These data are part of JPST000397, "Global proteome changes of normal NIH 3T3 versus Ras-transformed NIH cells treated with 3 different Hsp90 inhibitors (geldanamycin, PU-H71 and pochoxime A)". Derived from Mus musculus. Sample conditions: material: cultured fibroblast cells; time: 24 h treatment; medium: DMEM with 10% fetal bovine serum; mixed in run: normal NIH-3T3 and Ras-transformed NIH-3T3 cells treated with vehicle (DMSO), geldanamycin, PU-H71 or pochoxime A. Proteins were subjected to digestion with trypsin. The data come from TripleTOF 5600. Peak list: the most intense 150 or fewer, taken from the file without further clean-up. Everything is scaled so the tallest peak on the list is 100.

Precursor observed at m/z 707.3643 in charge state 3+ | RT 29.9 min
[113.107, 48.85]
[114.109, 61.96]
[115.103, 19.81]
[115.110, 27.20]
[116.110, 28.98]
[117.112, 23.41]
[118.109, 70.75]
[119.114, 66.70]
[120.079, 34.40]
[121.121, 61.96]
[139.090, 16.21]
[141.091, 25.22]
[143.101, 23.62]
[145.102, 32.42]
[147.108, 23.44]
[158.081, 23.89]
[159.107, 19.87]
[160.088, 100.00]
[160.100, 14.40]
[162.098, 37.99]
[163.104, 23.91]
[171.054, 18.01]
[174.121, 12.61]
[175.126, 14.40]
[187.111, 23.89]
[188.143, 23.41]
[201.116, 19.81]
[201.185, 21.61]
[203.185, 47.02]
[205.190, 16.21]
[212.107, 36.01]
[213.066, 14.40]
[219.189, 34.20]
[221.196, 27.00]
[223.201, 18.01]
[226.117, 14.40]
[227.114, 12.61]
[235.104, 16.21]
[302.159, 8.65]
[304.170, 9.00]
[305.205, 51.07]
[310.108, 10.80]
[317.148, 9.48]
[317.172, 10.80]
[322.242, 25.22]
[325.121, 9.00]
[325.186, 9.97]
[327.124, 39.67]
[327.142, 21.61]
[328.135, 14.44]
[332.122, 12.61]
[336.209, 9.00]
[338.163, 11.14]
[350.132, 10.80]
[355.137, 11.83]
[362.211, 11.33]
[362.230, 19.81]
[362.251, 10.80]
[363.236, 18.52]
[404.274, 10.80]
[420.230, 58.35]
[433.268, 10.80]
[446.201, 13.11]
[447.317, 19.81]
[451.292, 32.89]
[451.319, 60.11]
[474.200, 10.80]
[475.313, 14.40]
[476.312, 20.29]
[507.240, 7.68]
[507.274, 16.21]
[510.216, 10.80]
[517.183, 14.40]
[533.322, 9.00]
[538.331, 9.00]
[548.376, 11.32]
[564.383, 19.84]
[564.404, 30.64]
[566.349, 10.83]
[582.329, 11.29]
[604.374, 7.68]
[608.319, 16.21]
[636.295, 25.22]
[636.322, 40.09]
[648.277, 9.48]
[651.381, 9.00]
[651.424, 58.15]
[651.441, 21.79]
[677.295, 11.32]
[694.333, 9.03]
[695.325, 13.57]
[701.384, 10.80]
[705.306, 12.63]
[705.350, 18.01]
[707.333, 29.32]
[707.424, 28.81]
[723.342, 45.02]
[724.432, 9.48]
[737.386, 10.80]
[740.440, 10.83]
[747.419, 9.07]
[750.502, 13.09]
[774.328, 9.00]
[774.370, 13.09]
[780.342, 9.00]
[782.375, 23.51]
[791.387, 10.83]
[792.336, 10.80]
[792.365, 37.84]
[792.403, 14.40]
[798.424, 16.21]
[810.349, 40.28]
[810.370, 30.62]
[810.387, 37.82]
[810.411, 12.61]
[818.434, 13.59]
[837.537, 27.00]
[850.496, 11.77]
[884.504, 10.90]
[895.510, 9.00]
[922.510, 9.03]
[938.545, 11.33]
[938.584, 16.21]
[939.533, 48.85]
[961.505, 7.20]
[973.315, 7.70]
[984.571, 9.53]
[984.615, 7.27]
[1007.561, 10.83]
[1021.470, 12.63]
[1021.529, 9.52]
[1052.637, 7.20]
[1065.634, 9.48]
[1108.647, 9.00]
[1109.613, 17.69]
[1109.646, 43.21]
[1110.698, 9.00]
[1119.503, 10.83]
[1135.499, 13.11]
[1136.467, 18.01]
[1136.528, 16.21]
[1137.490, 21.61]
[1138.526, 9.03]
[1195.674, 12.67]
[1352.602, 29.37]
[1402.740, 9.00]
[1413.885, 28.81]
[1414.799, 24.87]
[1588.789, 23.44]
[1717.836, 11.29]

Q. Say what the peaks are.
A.
y1 +K[+304.2054]	451.319
y2 +L	564.404
y3 +S	651.441
y4 +V	750.502
y5 +S	837.537
y6 +F	984.615
b2 +[+304.2054]-DS	507.274
b3 +E	636.322
b4 +S	723.342
b5 +S	810.370
b7 +PN	1021.470
y8-H2O	1195.674
y12-H2O++	798.424
b4-H2O	705.350
b5-H2O	792.365
b10-H2O	1352.602
a3	608.319
tag reporter	113.107
tag reporter	114.109
tag reporter	115.103
tag reporter	115.110
tag reporter	116.110
tag reporter	117.112
tag reporter	118.109
tag reporter	119.114
tag reporter	121.121

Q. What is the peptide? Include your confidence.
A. [+304.2054]-DSESSPNDFSVSLK[+304.2054]
P(correct): 99%